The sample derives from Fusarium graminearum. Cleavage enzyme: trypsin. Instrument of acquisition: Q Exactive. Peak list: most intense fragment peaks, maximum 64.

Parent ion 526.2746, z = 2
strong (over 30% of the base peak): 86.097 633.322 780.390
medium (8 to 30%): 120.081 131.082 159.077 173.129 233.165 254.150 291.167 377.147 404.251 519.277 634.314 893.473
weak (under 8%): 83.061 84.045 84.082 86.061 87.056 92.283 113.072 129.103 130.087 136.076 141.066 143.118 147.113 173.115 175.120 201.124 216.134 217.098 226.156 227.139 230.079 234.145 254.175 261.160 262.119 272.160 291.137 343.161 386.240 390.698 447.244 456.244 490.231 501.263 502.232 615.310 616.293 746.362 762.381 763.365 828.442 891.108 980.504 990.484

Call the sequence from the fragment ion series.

Neutral mass 1050.535 Da (precursor m/z 526.2746, 2+).

The y series is read from the C-terminus and starts from water plus a proton (19.018):
y1 147.113: +128.095 = K
y2 234.145: +87.032 = S
y3 291.167: +57.022 = G
y4 404.251: +113.084 = L/I
y5 519.277: +115.026 = D
y6 633.322: +114.045 = N
y7 780.390: +147.068 = F
y8 893.473: +113.083 = L/I
y9 980.504: +87.031 = S
The last y ion falls 71.04 short of MH+, which corresponds to A

Beginning at a proton (1.007), read the b ions from the N-terminus:
b2 159.077: +158.070 = possibly A + S, or G + T (order not shown)
b3 272.160: +113.083 = L/I

The sequence assigned to this spectrum is ASLFNDLGSK, and its computed mass is 1050.535 Da. Note that the steps do not separate L from I.

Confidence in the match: very high
Annotation: 84.082: immonium K-NH3, 86.097: immonium L/I, 87.056: immonium N, 120.081: immonium F, 129.103: y1-H2O, 130.087: y1-NH3, 131.082: a2, 141.066: b2-H2O, 147.113: y1, 159.077: b2, 173.129: int(SL-CO), 201.124: int(SL), 216.134: y2-H2O, 230.079: int(ND), 233.165: int(LF-CO), 234.145: y2, 254.150: b3-H2O, 261.160: int(LF), 262.119: int(FN), 272.160: b3, 291.167: y3, 343.161: int(NDL), 377.147: int(FND), 386.240: y4-H2O, 390.698: y7²⁺, 404.251: y4, 447.244: y8²⁺, 490.231: int(LFND), 501.263: y5-H2O, 519.277: y5, 615.310: y6-H2O, 616.293: y6-NH3, 633.322: y6, 762.381: y7-H2O, 763.365: y7-NH3, 780.390: y7, 893.473: y8, 980.504: y9